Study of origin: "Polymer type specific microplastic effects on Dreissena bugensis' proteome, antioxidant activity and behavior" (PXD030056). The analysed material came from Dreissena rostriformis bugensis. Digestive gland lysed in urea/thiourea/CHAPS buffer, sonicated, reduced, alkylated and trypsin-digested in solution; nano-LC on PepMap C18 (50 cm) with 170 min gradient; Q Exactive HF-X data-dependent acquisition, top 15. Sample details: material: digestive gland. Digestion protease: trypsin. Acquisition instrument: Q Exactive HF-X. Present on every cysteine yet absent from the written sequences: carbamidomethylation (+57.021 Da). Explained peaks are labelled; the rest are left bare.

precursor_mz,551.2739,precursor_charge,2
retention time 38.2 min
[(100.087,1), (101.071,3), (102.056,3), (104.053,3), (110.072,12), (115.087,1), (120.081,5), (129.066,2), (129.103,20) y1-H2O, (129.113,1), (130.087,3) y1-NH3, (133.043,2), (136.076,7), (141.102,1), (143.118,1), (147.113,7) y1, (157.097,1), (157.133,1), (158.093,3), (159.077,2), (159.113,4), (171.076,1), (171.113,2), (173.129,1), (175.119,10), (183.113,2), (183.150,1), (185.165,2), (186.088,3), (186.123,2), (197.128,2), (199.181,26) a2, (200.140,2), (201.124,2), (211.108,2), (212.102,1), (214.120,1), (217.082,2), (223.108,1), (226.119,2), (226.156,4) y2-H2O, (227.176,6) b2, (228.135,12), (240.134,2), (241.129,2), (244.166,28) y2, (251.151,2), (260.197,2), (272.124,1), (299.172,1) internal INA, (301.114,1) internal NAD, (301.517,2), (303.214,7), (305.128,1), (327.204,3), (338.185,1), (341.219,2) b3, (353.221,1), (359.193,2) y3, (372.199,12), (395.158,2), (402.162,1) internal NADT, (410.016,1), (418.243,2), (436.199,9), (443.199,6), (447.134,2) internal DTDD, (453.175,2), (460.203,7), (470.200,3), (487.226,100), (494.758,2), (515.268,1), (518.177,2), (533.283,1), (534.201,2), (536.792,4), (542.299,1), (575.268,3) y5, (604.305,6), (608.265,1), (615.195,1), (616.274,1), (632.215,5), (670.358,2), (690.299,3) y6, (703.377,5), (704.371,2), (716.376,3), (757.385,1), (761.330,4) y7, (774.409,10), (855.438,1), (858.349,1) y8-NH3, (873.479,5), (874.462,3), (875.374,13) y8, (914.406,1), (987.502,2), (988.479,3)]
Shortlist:
1. IINADTDDPK, 99%
Modifications: none
Chemical formula: C46H76N12O19
Monoisotopic mass: 1100.5350 Da
Precursor error: -1.6 ppm
Share of listed intensity explained: 27%
Cleavages seen: 7 of 9
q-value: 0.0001
Protein match: 26S protease regulatory subunit 7 (DPMN_124192, A0A9D4GS93)
Order not shown by the fragments: T6-D7